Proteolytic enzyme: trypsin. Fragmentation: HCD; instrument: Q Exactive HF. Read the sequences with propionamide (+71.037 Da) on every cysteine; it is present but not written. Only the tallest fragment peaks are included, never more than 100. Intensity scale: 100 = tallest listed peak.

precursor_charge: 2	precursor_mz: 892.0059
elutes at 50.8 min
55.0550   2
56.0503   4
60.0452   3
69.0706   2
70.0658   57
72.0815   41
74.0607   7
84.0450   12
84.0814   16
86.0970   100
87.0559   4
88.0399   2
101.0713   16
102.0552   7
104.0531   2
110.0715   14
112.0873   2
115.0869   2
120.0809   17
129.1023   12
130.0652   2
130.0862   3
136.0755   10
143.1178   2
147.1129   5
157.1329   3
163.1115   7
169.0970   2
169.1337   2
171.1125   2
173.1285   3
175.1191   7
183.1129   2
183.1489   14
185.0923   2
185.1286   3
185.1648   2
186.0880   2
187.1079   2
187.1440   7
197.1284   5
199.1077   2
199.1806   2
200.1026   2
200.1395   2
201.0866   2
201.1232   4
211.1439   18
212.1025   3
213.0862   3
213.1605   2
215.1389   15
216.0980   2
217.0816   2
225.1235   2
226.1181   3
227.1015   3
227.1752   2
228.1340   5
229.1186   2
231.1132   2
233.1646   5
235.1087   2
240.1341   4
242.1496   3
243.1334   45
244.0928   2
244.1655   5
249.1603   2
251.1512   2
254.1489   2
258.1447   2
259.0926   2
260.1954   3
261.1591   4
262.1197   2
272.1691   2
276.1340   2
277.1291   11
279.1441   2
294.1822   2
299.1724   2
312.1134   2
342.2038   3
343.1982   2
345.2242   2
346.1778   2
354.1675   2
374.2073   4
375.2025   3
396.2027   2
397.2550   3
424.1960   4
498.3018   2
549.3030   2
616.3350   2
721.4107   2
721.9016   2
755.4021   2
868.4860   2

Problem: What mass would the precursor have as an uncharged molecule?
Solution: 1781.997 Da, found by subtracting 1.00728 from the m/z and multiplying the difference by 2.

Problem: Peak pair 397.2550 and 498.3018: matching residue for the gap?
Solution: Measured gap 101.0468 versus residue mass 101.0477: a match to threonine (T).

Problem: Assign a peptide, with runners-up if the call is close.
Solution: IEVPLYSLLEQTHLK
ID confidence: very high

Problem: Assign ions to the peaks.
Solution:
  60.05 Imm-S
  70.07 Imm-P
  72.08 Imm-V
  74.06 Imm-T
  84.05 Imm-E-H2O
  84.08 Imm-K-NH3
  86.10 Imm-L/I
  101.07 Imm-Q
  102.06 Imm-E
  110.07 Imm-H
  129.10 y_1-H2O
  130.09 y_1-NH3
  136.08 Imm-Y
  147.11 y_1
  169.13 internal VP-CO
  173.13 internal SL-CO
  183.11 internal SL-H2O
  183.15 internal PL-CO
  197.13 internal VP
  199.18 internal LL-CO
  201.12 internal SL
  211.14 internal PL
  215.14 a_2
  225.12 b_2-H2O
  227.18 internal LL
  229.12 internal EV
  243.13 b_2
  251.15 internal HL
  260.20 y_2
  342.20 b_3
  374.21 internal PLY
  397.26 y_3
  498.30 y_4
  616.34 y_10++
  721.41 y_12++
  755.40 y_6
  868.49 y_7

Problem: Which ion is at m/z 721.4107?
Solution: m/z 721.4107 represents y_12++, namely the last 12 residues (PLYSLLEQTHLK), charge 2+.

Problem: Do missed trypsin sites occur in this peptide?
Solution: None present.

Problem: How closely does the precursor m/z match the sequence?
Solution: A theoretical m/z of 892.0036 puts the error at +2.5 ppm.

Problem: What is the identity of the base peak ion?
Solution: For m/z 86.0970, the assignment is Imm-L/I: the immonium ion of leucine or isoleucine.